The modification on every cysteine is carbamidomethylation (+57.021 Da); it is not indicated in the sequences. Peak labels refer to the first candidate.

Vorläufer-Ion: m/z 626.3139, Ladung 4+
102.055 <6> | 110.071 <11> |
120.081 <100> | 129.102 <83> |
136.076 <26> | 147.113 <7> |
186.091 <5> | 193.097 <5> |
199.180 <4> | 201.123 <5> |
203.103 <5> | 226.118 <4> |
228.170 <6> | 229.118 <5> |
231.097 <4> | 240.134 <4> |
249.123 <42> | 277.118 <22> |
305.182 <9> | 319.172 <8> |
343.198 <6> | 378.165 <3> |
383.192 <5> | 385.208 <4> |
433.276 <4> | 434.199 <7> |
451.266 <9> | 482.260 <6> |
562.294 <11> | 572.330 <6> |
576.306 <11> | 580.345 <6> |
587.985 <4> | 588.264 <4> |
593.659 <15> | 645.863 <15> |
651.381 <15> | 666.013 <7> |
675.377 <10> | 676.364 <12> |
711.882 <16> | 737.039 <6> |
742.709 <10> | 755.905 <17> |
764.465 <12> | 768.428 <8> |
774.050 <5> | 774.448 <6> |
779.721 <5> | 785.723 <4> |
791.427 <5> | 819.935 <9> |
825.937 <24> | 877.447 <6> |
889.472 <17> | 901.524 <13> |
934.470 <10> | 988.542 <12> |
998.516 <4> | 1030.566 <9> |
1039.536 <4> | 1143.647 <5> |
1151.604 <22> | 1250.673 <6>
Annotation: y1 +K = 147.113, y3 +GT = 305.182, y4 +K = 433.276, y5 +F = 580.345, y6 +A = 651.381, y7 +L = 764.465, y8 +H = 901.524, y8++ = 451.266, y9 +E = 1030.566, y10 +L = 1143.647, y10++ = 572.330, y11++ +F = 645.863, y13++ +GY = 755.905, y14++ +A = 791.427, y15++ +G = 819.935, y16++ +N(deam) = 877.447, y17++ +N = 934.470, y18++ +K = 998.516, y18+++ = 666.013, y20+++ +TE = 742.709, y21+++ +E = 785.723, b2 +FE = 277.118, b3 +T = 378.165, y1-H2O = 129.102, a2 = 249.123, int(ET-CO) = 203.103, int(ET) = 231.097, imm. E = 102.055, imm. H = 110.071, imm. F = 120.081, imm. Y = 136.076
Best hit: FETEKNN(deam)GAGYFLEHLAFKGTK
Assignment confidence: fairly high, 95%
Modifications: deamidation on N7 | Monoisotopic mass: 2501.2227 Da | Mass error: +1.5 ppm | Bond coverage: 19 of 21 | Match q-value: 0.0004 | Protein: Cytochrome b-c1 complex subunit 1, mitochondrial (UQCRC1, P31930) | Protein's organism: Homo sapiens | Observed mass: 2501.226 Da | Residues the ladder does not order: G10-Y11, G20-T21

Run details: The sample material stems from Homo sapiens. Conditions of this sample: material: right atrium biopsy; clinical group: mitral valve regurgitation; fraction: 5. Enzymatic digestion was performed using trypsin. Data were collected with HCD fragmentation on Q Exactive.